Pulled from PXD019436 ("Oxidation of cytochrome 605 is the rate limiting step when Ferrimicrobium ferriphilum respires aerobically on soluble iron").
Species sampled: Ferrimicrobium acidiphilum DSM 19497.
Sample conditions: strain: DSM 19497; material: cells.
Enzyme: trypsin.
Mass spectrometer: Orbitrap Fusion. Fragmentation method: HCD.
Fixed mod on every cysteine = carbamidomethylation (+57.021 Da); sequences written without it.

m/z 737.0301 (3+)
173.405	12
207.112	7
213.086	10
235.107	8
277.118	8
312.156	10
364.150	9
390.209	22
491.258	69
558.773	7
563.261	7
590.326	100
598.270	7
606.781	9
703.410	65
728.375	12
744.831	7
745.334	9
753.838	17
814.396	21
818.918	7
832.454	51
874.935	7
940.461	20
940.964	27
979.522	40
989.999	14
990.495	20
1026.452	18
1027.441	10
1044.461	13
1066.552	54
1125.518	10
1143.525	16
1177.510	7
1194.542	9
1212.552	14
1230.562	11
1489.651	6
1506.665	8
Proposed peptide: ETVDQNDKNVSFEIVTSQR
Match confidence: near certain
PTMs: none; Mass error: +1.2 ppm; Share of listed intensity explained: 89%; Bond coverage: 11 of 18; Species: Ferrimicrobium acidiphilum
Fragment annotation: y3 at 390.209, y4 at 491.258, y5 at 590.326, y6 at 703.410, y7 at 832.454, y8 at 979.522, y9 at 1066.552, y14++ at 818.918, y16++ at 940.461, y17++ at 989.999, b9 at 1044.461, b10 at 1143.525, b11 at 1230.562, b13 at 1506.665, b13++ at 753.838, b2-H2O at 213.086, b3-H2O at 312.156, b9-H2O at 1026.452, b9-NH3 at 1027.441, b10-H2O at 1125.518, b10-H2O++ at 563.261, b11-H2O at 1212.552, b11-H2O++ at 606.781, b13-NH3 at 1489.651, b13-H2O++ at 744.831, SF-CO internal at 207.112, SF internal at 235.107, FE internal at 277.118, SFE internal at 364.150, b13-H2O++ M+1 at 745.334, y16++ M+1 at 940.964, y17++ M+1 at 990.495